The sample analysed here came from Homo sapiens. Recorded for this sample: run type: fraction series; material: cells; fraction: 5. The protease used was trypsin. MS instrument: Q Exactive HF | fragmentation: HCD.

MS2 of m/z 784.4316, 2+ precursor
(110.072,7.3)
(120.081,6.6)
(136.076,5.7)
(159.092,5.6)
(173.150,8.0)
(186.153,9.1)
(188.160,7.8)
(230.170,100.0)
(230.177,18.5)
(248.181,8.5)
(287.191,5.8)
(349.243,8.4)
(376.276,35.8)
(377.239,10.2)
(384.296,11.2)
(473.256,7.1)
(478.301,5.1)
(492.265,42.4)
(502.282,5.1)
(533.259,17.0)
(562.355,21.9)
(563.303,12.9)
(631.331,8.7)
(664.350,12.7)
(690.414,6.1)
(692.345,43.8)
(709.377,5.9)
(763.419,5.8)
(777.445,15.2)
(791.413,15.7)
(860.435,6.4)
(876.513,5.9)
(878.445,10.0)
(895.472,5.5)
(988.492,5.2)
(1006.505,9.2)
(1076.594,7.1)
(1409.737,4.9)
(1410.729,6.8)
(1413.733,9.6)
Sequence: [TMT6plex]-FDAEVSQWK[TMT6plex]
Chance of being right: 99%
Elemental formula: C67[13C]8H112N14[15N]2O20; Theoretical neutral mass: 1566.8448 Da; Precursor mass error: +2.5 ppm; Share of listed intensity explained: 71%; Bond coverage: 8 of 8; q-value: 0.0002; Measured neutral mass: 1566.849 Da
Labelled peaks:
  120.081 immonium F
  159.092 immonium W
  230.170 tag ion
  349.243 a1
  376.276 y1
  377.239 b1
  492.265 b2
  562.355 y2
  563.303 b3
  664.350 a4
  690.414 y3
  692.345 b4
  763.419 a5
  777.445 y4
  791.413 b5
  860.435 b6-H2O
  876.513 y5
  878.445 b6
  988.492 b7-H2O
  1006.505 b7
  1076.594 y7